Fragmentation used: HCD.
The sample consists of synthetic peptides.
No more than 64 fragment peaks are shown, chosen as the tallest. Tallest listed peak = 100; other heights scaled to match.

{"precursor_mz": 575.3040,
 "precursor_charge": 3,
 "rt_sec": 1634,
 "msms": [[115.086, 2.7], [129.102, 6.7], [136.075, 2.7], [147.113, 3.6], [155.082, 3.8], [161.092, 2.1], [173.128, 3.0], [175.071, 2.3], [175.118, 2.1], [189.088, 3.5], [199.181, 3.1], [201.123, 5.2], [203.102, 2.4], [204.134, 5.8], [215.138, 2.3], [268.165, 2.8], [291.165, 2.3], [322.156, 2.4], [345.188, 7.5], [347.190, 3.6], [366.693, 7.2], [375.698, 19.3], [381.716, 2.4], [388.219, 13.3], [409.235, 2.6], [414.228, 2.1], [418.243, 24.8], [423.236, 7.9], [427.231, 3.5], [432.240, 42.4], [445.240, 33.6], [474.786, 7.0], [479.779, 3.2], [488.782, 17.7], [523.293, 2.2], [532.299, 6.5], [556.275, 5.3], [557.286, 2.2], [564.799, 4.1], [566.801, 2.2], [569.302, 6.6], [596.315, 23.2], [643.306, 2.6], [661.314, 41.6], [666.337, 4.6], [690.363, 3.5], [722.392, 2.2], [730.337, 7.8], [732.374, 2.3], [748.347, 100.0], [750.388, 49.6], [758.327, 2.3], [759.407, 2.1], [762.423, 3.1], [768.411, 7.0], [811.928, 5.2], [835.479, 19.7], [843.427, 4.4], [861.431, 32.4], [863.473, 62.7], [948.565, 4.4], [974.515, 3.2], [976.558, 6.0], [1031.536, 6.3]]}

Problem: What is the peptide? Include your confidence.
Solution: TSRPPGPGLLSSEGPSGK
Certainty: confident

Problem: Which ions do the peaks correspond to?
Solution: {"y1": 147.113, "y2": 204.134, "y3": 291.165, "y4": 388.219, "y5": 445.240, "y7": 661.314, "y8": 748.347, "y9": 861.431, "y10": 974.515, "y11": 1031.536, "y12++": 564.799, "y15++": 690.363, "y16++": 768.411, "y17++": 811.928, "b2": 189.088, "b3": 345.188, "b6": 596.315, "b7++": 347.190, "b8": 750.388, "b8++": 375.698, "b9": 863.473, "b9++": 432.240, "b10": 976.558, "b10++": 488.782, "b11++": 532.299, "y1-H2O": 129.102, "y5-H2O": 427.231, "y6-H2O": 556.275, "y7-H2O": 643.306, "y7-H2O++": 322.156, "y8-H2O": 730.337, "y9-H2O": 843.427, "y16-H2O++": 759.407, "b8-H2O": 732.374, "b8-H2O++": 366.693, "b9-H2O++": 423.236, "b10-H2O++": 479.779, "b11-H2O++": 523.293, "a2": 161.092, "a8": 722.392, "a9": 835.479, "a10": 948.565, "precursor-H2O+++": 569.302, "int PG": 155.082, "int LS-CO": 173.128, "int SS": 175.071, "int LS": 201.123, "int PGL": 268.165}

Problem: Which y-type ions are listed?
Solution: y1, y2, y3, y4, y5, y7, y8, y9, y10, y11, y12, y15, y16 and y17.

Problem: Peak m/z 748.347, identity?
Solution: For m/z 748.347, the assignment is y8: the last 8 residues (SSEGPSGK), charge 1+.

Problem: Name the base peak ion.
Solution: At m/z 748.347: y8, corresponding to the last 8 residues (SSEGPSGK), charge 1+.